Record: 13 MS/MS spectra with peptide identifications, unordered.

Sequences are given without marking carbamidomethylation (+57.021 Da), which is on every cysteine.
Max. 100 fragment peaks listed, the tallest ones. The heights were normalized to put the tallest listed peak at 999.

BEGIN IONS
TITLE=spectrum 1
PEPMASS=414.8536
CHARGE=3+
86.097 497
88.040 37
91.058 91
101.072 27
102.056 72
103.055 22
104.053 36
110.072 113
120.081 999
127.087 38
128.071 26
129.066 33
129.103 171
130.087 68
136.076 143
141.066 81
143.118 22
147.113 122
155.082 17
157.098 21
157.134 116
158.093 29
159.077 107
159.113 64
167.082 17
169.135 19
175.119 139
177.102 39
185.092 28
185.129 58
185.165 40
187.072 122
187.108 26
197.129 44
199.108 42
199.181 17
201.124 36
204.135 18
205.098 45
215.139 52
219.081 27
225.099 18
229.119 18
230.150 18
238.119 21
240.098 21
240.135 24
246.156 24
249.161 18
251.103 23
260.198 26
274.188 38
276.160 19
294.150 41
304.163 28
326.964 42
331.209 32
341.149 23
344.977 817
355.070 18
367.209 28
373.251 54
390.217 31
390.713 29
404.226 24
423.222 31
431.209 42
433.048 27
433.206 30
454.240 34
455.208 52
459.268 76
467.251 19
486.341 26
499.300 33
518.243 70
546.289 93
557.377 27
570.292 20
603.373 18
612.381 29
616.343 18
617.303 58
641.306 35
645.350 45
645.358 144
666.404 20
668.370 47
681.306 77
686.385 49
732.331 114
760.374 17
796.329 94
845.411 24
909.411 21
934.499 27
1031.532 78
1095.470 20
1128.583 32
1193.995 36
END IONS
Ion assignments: y1 147.11 | y2 294.15 | y3 431.21 | y4 518.24 | y5 681.31 | y5^2+ 341.15 | y6 796.33 | y7 909.41 | y7^2+ 455.21 | y9 1095.47 | b2 205.10 | y1-18 129.10 | y1-17 130.09 | y2-64 230.15 | y3-64 367.21 | y4-64 454.24 | y5-64 617.30 | y6-64 732.33 | y7-64 845.41 | a2 177.10 | Imm-L/I 86.10 | Imm-D 88.04 | Imm-E 102.06 | Imm-M 104.05 | Imm-H 110.07 | Imm-F 120.08 | Imm-Y 136.08
Proposed peptide: FGELDYSHM(ox)K [confident, 99%]

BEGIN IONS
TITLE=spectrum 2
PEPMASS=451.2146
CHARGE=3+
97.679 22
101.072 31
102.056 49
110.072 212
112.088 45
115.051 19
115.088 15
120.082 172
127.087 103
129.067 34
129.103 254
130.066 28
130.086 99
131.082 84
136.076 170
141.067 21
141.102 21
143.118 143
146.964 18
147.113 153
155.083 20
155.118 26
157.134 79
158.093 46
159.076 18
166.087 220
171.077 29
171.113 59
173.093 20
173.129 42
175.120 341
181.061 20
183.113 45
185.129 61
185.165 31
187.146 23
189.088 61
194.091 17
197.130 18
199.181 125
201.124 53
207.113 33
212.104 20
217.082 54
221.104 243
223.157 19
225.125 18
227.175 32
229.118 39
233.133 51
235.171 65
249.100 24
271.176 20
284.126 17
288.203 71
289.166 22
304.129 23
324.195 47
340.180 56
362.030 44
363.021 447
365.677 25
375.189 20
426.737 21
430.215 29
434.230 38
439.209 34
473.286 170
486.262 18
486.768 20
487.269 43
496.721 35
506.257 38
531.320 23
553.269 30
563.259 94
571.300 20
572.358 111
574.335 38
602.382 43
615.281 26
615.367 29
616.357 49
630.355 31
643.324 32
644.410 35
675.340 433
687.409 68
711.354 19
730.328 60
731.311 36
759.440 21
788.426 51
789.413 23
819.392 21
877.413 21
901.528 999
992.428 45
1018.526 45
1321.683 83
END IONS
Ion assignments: y1 147.11 | y5 506.26 | y6 643.32 | y7^2+ 365.68 | y8 877.41 | y8^2+ 439.21 | y9 992.43 | y9^2+ 496.72 | y10^2+ 553.27 | y1-18 129.10 | y1-17 130.09 | y8-18^2+ 430.22 | b2-64 183.11 | Imm-H 110.07 | Imm-F 120.08
Proposed peptide: VM(ox)IDFSHANSSK [fairly confident, 90%]

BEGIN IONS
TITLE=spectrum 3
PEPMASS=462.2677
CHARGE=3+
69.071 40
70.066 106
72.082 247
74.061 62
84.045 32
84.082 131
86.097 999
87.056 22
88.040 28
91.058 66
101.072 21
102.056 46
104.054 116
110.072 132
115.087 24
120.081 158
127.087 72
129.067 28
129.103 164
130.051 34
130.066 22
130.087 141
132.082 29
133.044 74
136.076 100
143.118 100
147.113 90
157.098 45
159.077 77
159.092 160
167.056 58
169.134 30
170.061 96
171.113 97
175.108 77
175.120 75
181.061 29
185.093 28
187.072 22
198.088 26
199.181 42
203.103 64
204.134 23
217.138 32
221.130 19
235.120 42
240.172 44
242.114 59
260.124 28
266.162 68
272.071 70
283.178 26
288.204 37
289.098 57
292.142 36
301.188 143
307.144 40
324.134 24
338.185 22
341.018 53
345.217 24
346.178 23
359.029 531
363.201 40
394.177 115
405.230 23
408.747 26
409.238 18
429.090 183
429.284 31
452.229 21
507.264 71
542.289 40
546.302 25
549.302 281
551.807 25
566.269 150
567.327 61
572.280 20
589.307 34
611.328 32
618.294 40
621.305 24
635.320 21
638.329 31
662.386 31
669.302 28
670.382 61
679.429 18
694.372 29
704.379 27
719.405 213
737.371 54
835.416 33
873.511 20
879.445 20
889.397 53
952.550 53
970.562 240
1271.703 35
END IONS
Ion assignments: y1 147.11 | y1^2+ 74.06 | y2 204.13 | y3 301.19 | y4 429.28 | y6 679.43 | y7^2+ 408.75 | y8 873.51 | y9 970.56 | y12 1271.70 | b2 171.11 | y1-18 129.10 | y1-17 130.09 | y3-18 283.18 | b12-17^2+ 611.33 | a2 143.12 | PGH internal 292.14 | PGHIH internal 542.29 | PGHIHK internal 670.38 | Imm-P 70.07 | Imm-K-17 84.08 | Imm-L/I 86.10 | Imm-M 104.05 | Imm-H 110.07
Proposed peptide: IGIMPGHIHKPGK [confident, 99%]

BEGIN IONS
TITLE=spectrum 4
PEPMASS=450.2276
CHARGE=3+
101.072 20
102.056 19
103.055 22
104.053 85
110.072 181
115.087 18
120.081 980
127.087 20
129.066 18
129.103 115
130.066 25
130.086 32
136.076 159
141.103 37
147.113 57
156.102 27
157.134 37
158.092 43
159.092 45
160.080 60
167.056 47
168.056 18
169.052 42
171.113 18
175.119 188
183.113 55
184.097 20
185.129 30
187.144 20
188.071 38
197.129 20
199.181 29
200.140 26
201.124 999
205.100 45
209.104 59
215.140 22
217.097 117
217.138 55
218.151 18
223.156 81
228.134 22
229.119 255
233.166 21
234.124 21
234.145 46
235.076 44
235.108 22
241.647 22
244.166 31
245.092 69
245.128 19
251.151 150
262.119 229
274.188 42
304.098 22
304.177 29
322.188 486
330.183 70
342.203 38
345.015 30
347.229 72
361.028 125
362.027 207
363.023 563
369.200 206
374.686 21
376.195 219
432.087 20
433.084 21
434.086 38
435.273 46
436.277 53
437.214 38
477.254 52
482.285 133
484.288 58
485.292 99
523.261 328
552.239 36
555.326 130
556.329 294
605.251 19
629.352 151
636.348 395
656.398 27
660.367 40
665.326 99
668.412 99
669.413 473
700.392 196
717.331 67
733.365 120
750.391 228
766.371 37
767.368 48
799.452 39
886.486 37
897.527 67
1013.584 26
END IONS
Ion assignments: y1 175.12 | y3 369.20 | y4 482.29 | y4^2+ 241.65 | y5 629.35 | y6 700.39 | y7 799.45 | y8 886.49 | b2 229.12 | y1-17 158.09 | a2 201.12 | Imm-M 104.05 | Imm-H 110.07 | Imm-F 120.08
Proposed peptide: DLM(ox)SSVAFIGHR [confident, 99%]

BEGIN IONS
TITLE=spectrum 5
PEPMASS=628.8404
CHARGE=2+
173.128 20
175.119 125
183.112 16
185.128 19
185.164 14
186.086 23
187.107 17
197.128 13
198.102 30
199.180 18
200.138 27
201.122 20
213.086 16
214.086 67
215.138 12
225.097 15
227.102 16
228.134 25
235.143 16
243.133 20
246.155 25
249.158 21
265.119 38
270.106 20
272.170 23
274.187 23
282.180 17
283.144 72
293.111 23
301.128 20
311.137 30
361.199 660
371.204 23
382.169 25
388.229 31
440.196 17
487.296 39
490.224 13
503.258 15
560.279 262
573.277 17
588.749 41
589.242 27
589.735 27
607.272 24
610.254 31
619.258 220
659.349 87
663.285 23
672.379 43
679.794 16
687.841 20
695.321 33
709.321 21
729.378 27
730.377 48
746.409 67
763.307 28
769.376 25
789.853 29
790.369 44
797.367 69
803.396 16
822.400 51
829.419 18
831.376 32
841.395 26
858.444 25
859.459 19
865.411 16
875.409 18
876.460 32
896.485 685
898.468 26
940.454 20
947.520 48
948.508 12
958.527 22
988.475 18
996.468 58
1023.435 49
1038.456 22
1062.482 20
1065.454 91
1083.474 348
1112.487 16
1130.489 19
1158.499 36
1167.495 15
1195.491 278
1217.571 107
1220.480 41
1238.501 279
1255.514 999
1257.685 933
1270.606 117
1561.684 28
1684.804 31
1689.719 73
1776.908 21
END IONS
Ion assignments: y1 175.12 | y2 361.20 | y4 573.28 | y5 729.38 | b2 187.11 | b8 896.49 | y6-17 841.40 | b3-18 282.18
Proposed peptide: VSIVERPDWR [fairly confident, 95%]

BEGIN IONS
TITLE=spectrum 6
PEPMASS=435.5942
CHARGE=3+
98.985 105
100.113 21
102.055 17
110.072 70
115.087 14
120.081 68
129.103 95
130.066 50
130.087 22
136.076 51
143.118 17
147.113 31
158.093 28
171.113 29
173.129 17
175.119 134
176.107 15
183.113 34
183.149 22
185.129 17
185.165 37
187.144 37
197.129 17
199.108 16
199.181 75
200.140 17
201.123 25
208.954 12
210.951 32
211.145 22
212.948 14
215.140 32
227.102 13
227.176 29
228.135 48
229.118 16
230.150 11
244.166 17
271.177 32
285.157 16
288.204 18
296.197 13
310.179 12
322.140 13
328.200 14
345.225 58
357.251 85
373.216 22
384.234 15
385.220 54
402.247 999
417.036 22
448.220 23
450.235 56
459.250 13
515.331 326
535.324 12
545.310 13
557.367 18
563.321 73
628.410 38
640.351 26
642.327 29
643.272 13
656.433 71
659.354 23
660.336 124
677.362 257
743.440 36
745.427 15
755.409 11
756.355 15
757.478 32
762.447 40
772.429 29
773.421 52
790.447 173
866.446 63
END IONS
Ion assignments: y1 175.12 | y2 288.20 | y3 345.23 | y4 402.25 | y5 515.33 | y6 628.41 | b2 230.15 | b4 450.24 | b5 563.32 | b6 677.36 | b7 790.45 | y1-17 158.09 | y2-17 271.18 | y3-17 328.20 | y4-18 384.23 | y4-17 385.22 | b5-18 545.31 | b6-18 659.35 | b6-17 660.34 | b7-17 773.42 | a5 535.32 | a7 762.45 | GL-28 internal 143.12 | GL internal 171.11 | LI-28 internal 199.18 | LN-28 internal 200.14 | LI internal 227.18 | LN internal 228.14 | GLN internal 285.16 | TYG internal 322.14 | YGLN internal 448.22 | Imm-Y 136.08
Proposed peptide: KTYGLNLIGGIR [confident, 99%]

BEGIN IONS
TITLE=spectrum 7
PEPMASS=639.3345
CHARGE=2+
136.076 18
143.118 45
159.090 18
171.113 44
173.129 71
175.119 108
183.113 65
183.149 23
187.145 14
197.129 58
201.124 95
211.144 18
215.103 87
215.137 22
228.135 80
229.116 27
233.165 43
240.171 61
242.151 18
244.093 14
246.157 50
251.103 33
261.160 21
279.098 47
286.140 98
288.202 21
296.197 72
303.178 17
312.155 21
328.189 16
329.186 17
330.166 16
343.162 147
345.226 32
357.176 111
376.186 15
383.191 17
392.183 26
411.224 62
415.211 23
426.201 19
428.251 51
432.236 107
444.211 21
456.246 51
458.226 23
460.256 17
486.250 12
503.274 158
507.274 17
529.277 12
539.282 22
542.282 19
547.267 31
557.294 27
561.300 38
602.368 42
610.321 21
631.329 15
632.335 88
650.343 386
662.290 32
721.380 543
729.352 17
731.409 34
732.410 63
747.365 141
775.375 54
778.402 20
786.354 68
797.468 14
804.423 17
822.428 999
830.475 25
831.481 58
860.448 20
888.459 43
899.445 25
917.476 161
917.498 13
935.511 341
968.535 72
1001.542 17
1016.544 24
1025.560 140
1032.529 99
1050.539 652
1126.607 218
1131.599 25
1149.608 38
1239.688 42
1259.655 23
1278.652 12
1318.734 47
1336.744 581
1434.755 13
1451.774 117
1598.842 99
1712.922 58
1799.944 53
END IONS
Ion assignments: y1 175.12 | y2 246.16 | y3 432.24 | y4 503.27 | y5 650.34 | y6 721.38 | y7 822.43 | y8 935.51 | y9 1050.54 | y10 1149.61 | b3 228.14 | b4 343.16 | b5 456.25 | b6 557.29 | y3-17 415.21 | y4-17 486.25 | y7-18 804.42 | y8-18 917.50 | y10-18 1131.60 | b6-18 539.28 | b7-18 610.32 | a5 428.25 | AV-28 internal 143.12 | AV internal 171.11 | VD internal 215.10 | AVD internal 286.14 | DLT-18 internal 312.16 | VDL internal 328.19 | DLT internal 330.17 | Imm-W 159.09
Proposed peptide: GAVDLTAFAWAR [confident, 99%]

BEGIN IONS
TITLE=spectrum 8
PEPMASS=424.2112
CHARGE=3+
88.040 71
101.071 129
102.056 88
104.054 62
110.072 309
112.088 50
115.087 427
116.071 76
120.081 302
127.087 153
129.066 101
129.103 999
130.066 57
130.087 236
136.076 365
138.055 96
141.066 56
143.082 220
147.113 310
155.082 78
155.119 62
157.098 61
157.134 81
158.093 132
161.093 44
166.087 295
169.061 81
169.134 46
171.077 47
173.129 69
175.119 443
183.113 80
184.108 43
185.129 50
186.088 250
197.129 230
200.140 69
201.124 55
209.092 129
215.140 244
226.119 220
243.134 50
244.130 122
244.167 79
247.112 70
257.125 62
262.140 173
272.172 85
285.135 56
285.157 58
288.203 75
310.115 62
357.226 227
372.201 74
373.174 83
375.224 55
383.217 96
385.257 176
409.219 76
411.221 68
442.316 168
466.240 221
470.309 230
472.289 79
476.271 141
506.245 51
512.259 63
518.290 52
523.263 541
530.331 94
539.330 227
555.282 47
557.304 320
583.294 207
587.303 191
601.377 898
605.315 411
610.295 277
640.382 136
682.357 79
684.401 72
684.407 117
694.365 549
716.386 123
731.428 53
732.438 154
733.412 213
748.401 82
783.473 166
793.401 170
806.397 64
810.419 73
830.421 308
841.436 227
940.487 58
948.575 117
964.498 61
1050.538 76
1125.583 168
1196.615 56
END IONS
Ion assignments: y1 175.12 | y3 383.22 | y4 512.26 | y5 583.29 | y6 682.36 | y7 810.42 | b2 243.13 | y1-17 158.09 | y7-17 793.40 | y9-64 964.50 | y9-17^2+ 506.25 | a1 102.06 | a2 215.14 | Imm-Q 101.07 | Imm-M 104.05 | Imm-H 110.07 | Imm-R-17 112.09
Proposed peptide: ELAM(ox)QVAEHAR [fairly confident, 90%]

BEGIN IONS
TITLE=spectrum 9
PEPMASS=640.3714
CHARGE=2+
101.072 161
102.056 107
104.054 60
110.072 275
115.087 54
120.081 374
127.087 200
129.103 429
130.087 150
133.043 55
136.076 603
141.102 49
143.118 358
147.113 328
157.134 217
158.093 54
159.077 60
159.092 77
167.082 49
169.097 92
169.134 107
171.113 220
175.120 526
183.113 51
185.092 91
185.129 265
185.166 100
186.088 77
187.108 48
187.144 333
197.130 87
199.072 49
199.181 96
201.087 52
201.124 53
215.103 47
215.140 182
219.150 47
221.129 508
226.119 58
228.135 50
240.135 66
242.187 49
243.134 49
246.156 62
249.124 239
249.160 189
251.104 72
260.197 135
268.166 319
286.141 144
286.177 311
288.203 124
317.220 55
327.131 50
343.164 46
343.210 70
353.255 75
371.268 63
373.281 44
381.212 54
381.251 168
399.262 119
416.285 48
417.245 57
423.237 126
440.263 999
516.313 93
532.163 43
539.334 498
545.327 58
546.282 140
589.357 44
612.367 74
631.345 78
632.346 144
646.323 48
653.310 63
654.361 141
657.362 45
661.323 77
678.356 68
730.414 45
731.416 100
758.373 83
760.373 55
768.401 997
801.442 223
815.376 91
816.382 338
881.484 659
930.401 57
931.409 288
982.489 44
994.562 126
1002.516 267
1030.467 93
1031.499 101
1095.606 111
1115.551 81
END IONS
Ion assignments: y1 175.12 | y2 246.16 | y3 343.21 | y4 440.26 | y5 539.33 | y6 654.36 | y7 768.40 | y8 881.48 | y9 994.56 | b2 185.13 | b3 286.18 | b4 399.26 | y1-17 158.09 | y4-17 423.24 | b3-18 268.17 | b4-18 381.25 | a2 157.13 | a4 371.27 | IND internal 343.16
Proposed peptide: LATLINDVPPAR [confident, 99%]

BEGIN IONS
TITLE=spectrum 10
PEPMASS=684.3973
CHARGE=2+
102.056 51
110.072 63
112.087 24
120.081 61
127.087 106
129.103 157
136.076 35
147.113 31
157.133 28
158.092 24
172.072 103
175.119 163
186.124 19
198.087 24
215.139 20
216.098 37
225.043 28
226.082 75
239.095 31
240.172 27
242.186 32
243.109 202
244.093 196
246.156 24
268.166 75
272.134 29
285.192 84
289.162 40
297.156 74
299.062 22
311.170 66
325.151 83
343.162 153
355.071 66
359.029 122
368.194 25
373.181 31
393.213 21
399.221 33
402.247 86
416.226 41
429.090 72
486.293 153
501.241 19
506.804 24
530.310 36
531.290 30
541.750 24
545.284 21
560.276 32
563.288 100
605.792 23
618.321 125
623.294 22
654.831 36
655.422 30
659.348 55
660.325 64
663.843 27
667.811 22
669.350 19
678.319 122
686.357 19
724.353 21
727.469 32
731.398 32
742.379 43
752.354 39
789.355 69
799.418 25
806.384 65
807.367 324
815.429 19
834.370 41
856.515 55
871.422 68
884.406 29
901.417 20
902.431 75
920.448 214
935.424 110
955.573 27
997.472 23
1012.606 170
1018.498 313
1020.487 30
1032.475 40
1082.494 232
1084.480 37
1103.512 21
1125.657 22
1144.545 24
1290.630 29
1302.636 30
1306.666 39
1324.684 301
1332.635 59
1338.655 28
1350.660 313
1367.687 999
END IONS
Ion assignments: y1 147.11 | y4 486.29 | y6 727.47 | y7 856.52 | y9 1012.61 | y9^2+ 506.80 | b2 172.07 | b3 243.11 | y1-18 129.10 | b3-17 226.08 | Imm-E 102.06
Proposed peptide: GNALGVELKPLEK [fairly confident, 90%]

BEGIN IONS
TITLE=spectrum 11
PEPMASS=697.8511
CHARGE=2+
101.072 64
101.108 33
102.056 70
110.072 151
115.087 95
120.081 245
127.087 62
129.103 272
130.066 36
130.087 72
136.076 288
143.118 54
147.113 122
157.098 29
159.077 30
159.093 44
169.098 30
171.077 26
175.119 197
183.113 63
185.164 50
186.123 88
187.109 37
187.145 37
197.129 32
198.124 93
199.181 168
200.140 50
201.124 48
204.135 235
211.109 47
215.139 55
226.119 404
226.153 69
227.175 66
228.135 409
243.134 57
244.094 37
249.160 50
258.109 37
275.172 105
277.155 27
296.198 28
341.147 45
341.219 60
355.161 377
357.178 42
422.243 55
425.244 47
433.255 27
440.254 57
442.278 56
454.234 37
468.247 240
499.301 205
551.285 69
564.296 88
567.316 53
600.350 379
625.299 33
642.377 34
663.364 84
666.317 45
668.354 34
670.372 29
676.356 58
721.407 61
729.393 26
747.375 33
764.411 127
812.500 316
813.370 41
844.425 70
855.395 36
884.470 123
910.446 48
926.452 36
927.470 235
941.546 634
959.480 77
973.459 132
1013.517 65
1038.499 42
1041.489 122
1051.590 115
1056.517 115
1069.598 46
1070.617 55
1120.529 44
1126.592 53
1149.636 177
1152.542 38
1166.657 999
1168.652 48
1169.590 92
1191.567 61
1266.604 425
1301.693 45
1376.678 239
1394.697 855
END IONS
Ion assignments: y1 147.11 | y2 204.14 | y3 275.17 | y4 422.24 | y5 551.29 | y6 666.32 | y7 813.37 | y8 926.45 | y9 1041.49 | y11 1266.60 | b2 226.15 | b6 729.39 | b7 844.43 | b8 973.46 | b9 1120.53 | b10 1191.57 | y1-18 129.10 | y1-17 130.09 | y2-18 186.12 | y2-17 187.11 | y10-17 1152.54 | y11-17^2+ 625.30 | a1 101.11 | precursor 1394.70 | Imm-Q 101.07 | Imm-E 102.06 | Imm-F 120.08
Proposed peptide: KPQDLFDEFAGK [confident, 99%]

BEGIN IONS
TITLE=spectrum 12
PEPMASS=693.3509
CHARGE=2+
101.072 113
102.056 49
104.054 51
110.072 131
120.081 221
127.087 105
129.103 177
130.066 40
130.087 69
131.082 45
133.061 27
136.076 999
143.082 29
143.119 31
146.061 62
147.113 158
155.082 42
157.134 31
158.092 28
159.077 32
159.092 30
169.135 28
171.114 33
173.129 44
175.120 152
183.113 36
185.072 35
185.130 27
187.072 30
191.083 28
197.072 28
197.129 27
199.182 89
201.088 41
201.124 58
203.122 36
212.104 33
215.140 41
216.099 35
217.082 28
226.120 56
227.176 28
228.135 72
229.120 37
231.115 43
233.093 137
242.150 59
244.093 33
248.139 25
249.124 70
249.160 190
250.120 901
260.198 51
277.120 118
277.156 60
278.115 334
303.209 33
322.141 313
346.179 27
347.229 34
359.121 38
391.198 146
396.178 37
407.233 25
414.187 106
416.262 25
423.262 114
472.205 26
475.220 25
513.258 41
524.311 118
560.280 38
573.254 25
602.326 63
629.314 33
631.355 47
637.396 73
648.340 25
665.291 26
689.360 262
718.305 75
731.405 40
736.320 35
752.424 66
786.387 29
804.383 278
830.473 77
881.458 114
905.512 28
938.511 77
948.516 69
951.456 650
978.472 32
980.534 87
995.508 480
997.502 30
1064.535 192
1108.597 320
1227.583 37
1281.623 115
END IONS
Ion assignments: y1 147.11 | y2 260.20 | y3 423.26 | y4 524.31 | y5 637.40 | y6 752.42 | y7 881.46 | y8 995.51 | y9 1108.60 | b2 278.12 | b3 391.20 | y1-18 129.10 | y1-17 130.09 | y8-17 978.47 | a2 250.12 | NED internal 359.12 | INED internal 472.21 | Imm-E 102.06 | Imm-Y 136.08
Proposed peptide: NYINEDITYIK [confident, 99%]

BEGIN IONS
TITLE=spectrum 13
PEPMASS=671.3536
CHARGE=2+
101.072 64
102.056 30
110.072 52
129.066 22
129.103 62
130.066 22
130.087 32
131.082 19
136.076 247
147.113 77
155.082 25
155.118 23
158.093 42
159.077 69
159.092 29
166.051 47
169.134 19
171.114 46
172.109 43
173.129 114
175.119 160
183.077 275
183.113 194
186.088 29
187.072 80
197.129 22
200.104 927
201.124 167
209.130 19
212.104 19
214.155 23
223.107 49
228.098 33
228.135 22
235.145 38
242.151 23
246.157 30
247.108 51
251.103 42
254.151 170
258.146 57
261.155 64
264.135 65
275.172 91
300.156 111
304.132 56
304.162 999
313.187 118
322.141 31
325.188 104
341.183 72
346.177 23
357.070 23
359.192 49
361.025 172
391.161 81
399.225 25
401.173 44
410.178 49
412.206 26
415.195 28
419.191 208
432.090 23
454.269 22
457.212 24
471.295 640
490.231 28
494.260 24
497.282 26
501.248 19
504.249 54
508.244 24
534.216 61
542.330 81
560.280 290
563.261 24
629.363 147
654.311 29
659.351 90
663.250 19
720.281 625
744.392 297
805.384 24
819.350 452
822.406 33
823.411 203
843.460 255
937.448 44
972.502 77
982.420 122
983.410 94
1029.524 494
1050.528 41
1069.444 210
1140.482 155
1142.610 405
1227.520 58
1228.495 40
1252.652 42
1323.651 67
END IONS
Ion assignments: y1 147.11 | y2 275.17 | y4 471.30 | y5 542.33 | y6 629.36 | y7 744.39 | y8 843.46 | y9 972.50 | y10 1029.52 | y11 1142.61 | b2 200.10 | b3 313.19 | y1-18 129.10 | y1-17 130.09 | y2-17 258.15 | y4-17 454.27 | y12-18 1252.65 | b2-17 183.08 | a2 172.11 | LGE internal 300.16 | PVQ internal 325.19 | LGEV internal 399.23 | Imm-Q 101.07 | Imm-E 102.06
Proposed peptide: AQLGEVDSAPVQK [confident, 99%]

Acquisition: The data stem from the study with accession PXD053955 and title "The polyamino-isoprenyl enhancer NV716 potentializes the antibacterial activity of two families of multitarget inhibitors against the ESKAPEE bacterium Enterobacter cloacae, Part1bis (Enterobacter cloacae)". The origin of the sample is Enterobacter cloacae. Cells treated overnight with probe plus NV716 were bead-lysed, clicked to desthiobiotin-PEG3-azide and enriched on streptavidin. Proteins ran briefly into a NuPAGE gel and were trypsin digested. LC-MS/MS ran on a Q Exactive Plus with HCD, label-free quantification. The peptides result from digestion with trypsin. Which instrument? Q Exactive Plus. The software merged each recognised isotope cluster into one peak at charge 1.